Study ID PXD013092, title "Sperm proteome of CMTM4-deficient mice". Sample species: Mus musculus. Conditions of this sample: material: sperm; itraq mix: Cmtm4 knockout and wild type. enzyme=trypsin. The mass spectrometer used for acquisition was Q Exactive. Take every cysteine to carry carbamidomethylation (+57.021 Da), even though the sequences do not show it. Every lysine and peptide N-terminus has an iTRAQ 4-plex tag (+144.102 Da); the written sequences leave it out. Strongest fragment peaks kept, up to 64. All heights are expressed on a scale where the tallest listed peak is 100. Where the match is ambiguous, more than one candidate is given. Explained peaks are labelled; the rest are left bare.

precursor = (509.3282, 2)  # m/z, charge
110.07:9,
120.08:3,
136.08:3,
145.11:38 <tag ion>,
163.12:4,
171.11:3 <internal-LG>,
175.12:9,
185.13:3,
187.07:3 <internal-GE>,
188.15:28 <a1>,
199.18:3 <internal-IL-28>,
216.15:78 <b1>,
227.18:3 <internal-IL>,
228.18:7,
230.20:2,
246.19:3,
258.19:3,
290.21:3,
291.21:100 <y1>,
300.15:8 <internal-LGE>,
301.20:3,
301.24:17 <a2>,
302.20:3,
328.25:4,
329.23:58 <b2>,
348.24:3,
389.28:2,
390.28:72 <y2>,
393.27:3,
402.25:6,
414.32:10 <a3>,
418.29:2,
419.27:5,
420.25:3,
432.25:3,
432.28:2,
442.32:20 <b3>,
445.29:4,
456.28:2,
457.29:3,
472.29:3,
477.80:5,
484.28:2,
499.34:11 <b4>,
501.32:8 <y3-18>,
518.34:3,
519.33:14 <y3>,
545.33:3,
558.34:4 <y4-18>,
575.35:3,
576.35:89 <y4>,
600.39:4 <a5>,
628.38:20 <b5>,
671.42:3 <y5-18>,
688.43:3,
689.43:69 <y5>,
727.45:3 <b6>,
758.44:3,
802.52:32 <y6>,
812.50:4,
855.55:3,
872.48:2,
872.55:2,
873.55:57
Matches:
#1 AILGEVK (high, 99%)
PTMs: only the fixed ones | Monoisotopic mass: 1016.6474 Da | Source protein: Elongation factor 1-gamma (Eef1g, Q9D8N0) | Species: Mus musculus | Residues the ladder does not order: none